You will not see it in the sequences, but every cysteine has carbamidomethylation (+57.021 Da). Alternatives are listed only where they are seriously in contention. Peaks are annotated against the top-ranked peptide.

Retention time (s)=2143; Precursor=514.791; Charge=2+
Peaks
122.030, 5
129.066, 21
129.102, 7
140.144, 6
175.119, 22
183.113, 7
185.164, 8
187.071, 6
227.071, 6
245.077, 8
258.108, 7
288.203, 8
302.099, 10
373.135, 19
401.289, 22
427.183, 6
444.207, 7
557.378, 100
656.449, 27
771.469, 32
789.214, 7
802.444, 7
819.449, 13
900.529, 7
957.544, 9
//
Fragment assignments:
175.119 → y1
288.203 → y2
401.289 → y3
557.378 → y5
656.449 → y6
771.469 → y7
900.529 → y8
957.544 → y9
129.066 → b2
258.108 → b3
373.135 → b4
187.071 → internal GE
245.077 → internal EN[Deamidated]
302.099 → internal GEN[Deamidated]
Interpretation: AGEN[Deamidated]VGVLLR, probability 99%
Modified residues: deamidation on N4
Molecular formula: C44H77N13O15
Calculated monoisotopic mass: 1027.5662 Da
Share of listed intensity explained: 79%
Backbone bonds with an ion: 8 of 9
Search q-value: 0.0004
Observed mass: 1027.567 Da

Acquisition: Cleavage enzyme: trypsin. Acquired on LTQ Orbitrap Elite with HCD.